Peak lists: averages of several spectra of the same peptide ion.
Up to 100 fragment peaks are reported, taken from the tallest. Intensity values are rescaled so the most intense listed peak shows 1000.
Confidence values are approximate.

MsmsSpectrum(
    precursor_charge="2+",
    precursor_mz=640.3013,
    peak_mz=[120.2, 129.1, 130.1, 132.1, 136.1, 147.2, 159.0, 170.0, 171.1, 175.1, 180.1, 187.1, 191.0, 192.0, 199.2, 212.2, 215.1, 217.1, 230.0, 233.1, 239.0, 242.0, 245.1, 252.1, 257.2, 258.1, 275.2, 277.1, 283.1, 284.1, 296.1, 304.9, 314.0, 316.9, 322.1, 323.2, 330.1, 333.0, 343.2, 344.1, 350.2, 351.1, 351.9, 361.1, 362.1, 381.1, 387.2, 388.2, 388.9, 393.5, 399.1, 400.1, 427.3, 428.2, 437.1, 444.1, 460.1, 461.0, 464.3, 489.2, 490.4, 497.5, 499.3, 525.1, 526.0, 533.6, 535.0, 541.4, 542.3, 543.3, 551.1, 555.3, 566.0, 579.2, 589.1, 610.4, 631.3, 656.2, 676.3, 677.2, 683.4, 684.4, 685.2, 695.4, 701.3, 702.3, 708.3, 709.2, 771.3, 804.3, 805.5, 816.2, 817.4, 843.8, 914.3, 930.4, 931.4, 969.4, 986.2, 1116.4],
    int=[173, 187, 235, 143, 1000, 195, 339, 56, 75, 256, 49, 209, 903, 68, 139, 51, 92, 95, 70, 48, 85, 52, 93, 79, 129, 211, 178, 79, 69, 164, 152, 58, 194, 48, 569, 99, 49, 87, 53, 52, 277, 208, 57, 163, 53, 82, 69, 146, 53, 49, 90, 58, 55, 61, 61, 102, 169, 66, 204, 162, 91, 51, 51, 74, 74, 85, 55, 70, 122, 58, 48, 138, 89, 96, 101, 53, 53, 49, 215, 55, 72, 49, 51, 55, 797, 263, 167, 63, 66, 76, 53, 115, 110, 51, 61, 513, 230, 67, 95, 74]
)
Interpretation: YWNDPDTLQK [99%]
Modifications: none
Matched intensity: 37%
Residues whose order the peaks leave open: Y1-W2
Annotated peaks: 129.1: y1-H2O; 130.1: y1-NH3; 147.2: y1; 159.0: imm(W); 257.2: y2-H2O; 258.1: y2-NH3; 275.2: y2; 322.1: a2; 350.2: b2; 388.2: y3; 464.3: b3; 489.2: y4; 579.2: b4; 631.3: p-H2O++; 676.3: b5; 677.2: b5 M+1; 683.4: y6-H2O; 701.3: y6; 702.3: y6 M+1; 930.4: y8; 931.4: y8 M+1

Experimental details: The biological source of the sample is Zea mays. Fragmented using HCD. Low-resolution MS/MS; allow 0.5 m/z on fragment masses.